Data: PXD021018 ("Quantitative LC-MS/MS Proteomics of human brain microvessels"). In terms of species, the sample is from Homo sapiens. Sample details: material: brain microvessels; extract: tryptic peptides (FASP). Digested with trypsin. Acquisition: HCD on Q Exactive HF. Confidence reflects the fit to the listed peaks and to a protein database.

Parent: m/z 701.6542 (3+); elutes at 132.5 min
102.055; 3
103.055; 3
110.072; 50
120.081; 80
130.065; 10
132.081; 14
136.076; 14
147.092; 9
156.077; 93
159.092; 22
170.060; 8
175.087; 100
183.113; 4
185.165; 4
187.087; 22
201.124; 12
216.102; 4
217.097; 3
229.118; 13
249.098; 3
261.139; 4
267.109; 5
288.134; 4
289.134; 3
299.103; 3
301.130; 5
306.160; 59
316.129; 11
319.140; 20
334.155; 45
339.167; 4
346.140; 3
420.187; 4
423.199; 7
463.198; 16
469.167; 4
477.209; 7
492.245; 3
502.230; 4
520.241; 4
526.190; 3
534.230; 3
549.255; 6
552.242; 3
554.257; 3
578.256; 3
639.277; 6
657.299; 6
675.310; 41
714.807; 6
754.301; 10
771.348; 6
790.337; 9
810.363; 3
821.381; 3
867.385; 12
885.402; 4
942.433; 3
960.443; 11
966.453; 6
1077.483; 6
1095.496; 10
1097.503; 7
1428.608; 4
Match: FWEVISDEHGIDPTGTYH (prob. 99%)
Matched intensity: 68%; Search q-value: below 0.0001
Peak assignments: y1 +H = 156.08 | y2 +Y = 319.14 | y3 +T = 420.19 | y4 +G = 477.21 | y5 +T = 578.26 | y6 +P = 675.31 | y7 +D = 790.34 | y9 +GI = 960.44 | y10 +H = 1097.50 | y10++ = 549.26 | y13 +SDE = 1428.61 | y13++ = 714.81 | y14++ +I = 771.35 | y16++ +EV = 885.40 | b2 +FW = 334.16 | b3 +E = 463.20 | y2-H2O = 301.13 | y9-H2O = 942.43 | a2 = 306.16 | internal IS-H2O = 183.11 | internal IS = 201.12 | internal EV = 229.12 | internal EH-H2O = 249.10 | internal EH = 267.11 | internal WE-CO = 288.13 | internal WE = 316.13 | internal HGID = 423.20 | internal SDEH = 469.17 | internal PTGTY = 520.24 | immonium E = 102.06 | immonium H = 110.07 | immonium F = 120.08 | immonium Y = 136.08 | immonium W = 159.09